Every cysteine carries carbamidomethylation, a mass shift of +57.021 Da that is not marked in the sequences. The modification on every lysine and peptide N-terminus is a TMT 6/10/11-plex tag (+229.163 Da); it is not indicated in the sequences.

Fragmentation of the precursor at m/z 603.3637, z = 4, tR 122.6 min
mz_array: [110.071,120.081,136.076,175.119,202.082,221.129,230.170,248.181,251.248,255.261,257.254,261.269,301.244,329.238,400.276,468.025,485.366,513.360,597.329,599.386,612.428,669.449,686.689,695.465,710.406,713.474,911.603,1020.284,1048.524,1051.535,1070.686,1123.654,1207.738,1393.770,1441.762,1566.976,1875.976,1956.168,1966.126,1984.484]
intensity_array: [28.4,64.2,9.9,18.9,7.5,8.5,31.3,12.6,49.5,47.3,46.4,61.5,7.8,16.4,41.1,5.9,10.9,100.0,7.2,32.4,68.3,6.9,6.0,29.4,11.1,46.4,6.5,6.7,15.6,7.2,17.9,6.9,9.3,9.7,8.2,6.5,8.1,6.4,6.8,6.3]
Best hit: VALVTFNSAAHNKPTLIR (confidence 0.99)
Mods: only the fixed ones; Molecular formula: C104[13C]8H186N28[15N]2O28; Mass error: -0.2 ppm
Annotation: 110.07 is imm(H) | 120.08 is imm(F) | 175.12 is y1 | 202.08 is NS internal | 230.17 is tag ion | 301.24 is a1 | 329.24 is b1 | 400.28 is b2 | 485.37 is a3 | 513.36 is b3 | 599.39 is y5 | 612.43 is b4 | 669.45 is KPTL internal | 695.47 is b5-H2O | 713.47 is b5 | 1070.69 is y7 | 1207.74 is y8

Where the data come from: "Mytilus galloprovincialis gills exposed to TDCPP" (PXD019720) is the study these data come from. The sample was obtained from Mytilus galloprovincialis. The sample: run type: fraction series; material: gills; mixed conditions: control, solvent control (acetone) and TDCPP 10 µg/L at 7 and 28 days; extract: high pH reversed-phase peptide fraction; fraction: fraction 8. Cleaved with trypsin. MS used: LTQ Orbitrap Elite.